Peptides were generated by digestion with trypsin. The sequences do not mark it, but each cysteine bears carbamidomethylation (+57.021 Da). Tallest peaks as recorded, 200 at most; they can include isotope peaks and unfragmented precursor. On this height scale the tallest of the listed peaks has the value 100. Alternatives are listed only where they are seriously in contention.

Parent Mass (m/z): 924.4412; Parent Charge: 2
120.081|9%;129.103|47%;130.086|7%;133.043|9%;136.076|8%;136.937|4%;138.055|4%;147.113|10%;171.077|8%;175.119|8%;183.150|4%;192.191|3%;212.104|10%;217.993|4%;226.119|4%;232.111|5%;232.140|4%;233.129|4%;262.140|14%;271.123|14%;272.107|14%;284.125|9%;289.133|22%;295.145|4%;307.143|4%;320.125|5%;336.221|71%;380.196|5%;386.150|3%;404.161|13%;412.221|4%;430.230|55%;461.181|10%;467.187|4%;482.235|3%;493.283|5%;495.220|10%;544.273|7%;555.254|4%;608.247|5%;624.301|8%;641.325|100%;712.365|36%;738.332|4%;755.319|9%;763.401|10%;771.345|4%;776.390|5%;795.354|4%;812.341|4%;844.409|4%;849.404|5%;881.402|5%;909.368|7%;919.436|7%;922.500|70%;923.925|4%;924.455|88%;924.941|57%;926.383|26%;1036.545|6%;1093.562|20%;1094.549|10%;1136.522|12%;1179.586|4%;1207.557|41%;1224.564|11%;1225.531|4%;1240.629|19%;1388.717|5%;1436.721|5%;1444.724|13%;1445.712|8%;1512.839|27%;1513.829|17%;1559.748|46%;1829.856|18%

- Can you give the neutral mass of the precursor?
  1846.868 Da, which is the difference m/z − 1.00728 multiplied by 2.

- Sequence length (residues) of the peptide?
  Peptide length = 17 residues.

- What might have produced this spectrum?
  CKDGFFGNPLAPNPADK
Match probability: 99%

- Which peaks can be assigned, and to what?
  120.081 (immonium F) | 129.103 (y1-H2O+) | 130.086 (y1-NH3+) | 133.043 (a1+) | 147.113 (y1+) | 212.104 (int. NP) | 262.140 (y2+) | 271.123 (b2-H2O+) | 272.107 (b2-NH3+) | 284.125 (int. PAD) | 289.133 (b2+) | 295.145 (int. FF) | 320.125 (int. DGF) | 380.196 (int. APNP) | 386.150 (b3-H2O+) | 404.161 (b3+) | 412.221 (y4-H2O+) | 430.230 (y4+) | 461.181 (b4+) | 495.220 (int. PNPAD) | 544.273 (y5+) | 608.247 (b5+) | 624.301 (y6-NH3+) | 641.325 (y6+) | 712.365 (y7+) | 755.319 (b6+) | 812.341 (b7+) | 922.500 (y9+) | 926.383 (b8+) | 1036.545 (y10+) | 1093.562 (y11+) | 1136.522 (b10+) | 1207.557 (b11+) | 1240.629 (y12+) | 1444.724 (y14+) | 1559.748 (y15+)

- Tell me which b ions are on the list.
  b2, b3, b4, b5, b6, b7, b8, b10 and b11.

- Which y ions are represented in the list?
  y1, y2, y4, y5, y6, y7, y9, y10, y11, y12, y14 and y15.

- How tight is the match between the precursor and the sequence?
  The calculated m/z is 924.4409, so the error is +0.3 ppm.